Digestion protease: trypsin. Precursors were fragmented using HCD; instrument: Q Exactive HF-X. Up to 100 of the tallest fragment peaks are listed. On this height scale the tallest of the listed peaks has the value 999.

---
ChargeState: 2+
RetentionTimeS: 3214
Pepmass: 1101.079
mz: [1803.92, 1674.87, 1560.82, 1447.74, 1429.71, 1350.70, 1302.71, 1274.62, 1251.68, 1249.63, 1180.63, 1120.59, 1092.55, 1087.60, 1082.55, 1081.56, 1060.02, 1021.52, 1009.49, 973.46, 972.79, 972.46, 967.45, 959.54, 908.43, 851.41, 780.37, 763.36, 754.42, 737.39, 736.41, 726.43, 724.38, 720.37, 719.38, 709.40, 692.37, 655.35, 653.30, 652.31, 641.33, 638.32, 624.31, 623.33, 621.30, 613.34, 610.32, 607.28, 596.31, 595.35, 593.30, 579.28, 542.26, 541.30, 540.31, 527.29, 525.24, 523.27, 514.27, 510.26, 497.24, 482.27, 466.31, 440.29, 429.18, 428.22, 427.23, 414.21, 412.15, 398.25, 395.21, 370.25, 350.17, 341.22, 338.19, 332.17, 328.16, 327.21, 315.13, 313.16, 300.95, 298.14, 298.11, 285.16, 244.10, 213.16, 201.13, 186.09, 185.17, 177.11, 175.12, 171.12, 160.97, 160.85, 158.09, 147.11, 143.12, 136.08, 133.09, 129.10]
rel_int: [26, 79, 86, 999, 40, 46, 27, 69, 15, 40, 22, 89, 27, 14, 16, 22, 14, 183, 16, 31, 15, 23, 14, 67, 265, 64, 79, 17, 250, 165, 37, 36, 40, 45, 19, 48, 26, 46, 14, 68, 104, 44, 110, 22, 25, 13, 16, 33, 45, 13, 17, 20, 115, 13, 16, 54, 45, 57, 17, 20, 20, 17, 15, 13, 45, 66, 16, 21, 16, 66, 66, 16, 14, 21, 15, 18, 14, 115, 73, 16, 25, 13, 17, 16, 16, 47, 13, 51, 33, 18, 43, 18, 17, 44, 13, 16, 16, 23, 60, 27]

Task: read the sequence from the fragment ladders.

The precursor at m/z 1101.079 with charge 2+ has a neutral mass of 2200.143 Da.

Beginning at water plus a proton (19.018), read the y ions from the C-terminus:
y1 175.12: +156.10 = R
y2 338.19: +163.07 = Y
y3 395.21: +57.02 = G
y4 523.27: +128.06 = Q
y5 652.31: +129.04 = E
y6 780.37: +128.06 = Q
y7 851.41: +71.04 = A
y8 908.43: +57.02 = G
y9 1021.52: +113.09 = L/I
y10 1120.59: +99.07 = V
y11 1249.63: +129.04 = E
y13 1447.74: +198.11 = tentatively P + T, order unknown
y14 1560.82: +113.08 = L/I
y15 1674.87: +114.05 = N
y16 1803.92: +129.05 = E
Interval from the last y ion to the full peptide (MH+): 397.23 = a gap that this step does not resolve

b ions, from the N-terminus, starting at a proton (1.007):
b2 213.16: +212.15 = tentatively L/I + V, order unknown
b3 327.21: +114.05 = N
b4 398.25: +71.04 = A
b5 527.29: +129.04 = E
b6 641.33: +114.04 = N
b7 754.42: +113.09 = L/I
b? 1081.56: +327.14 = a gap that this step does not resolve
b? 1180.63: +99.07 = V

Sequence with mass gaps: {212.15}NAENL{198.11}EVLGAQEQGYR. L is written for L/I.

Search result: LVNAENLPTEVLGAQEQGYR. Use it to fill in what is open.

- LV: calculated 212.152, observed 212.15
- PT: calculated 198.100, observed 198.11
Whole peptide: calculated 2200.112 Da, measured 2200.143.

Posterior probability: 0.99
Labelled peaks: 136.08 is Imm-Y, 143.12 is int LG-28, 158.09 is y1-17, 171.12 is int LG, 175.12 is y1, 185.17 is a2, 186.09 is int NA, 213.16 is b2, 244.10 is int EN, 285.16 is int VNA, 315.13 is int NAE, 327.21 is b3, 328.16 is int PTE, 338.19 is y2, 341.22 is int VLGA, 370.25 is a4, 395.21 is y3, 398.25 is b4, 414.21 is int VNAE, 427.23 is int PTEV, 428.22 is int AENL, 429.18 is int NAEN, 510.26 is b5-17, 523.27 is y4, 527.29 is b5, 540.31 is int PTEVL, 613.34 is a6, 624.31 is b6-17, 641.33 is b6, 652.31 is y5, 724.38 is y13(2+), 726.43 is a7, 736.41 is b7-18, 737.39 is b7-17, 754.42 is b7, 780.37 is y6, 851.41 is y7, 908.43 is y8, 1021.52 is y9, 1081.56 is b10, 1120.59 is y10, 1180.63 is b11, 1249.63 is y11, 1447.74 is y13, 1560.82 is y14, 1674.87 is y15, 1803.92 is y16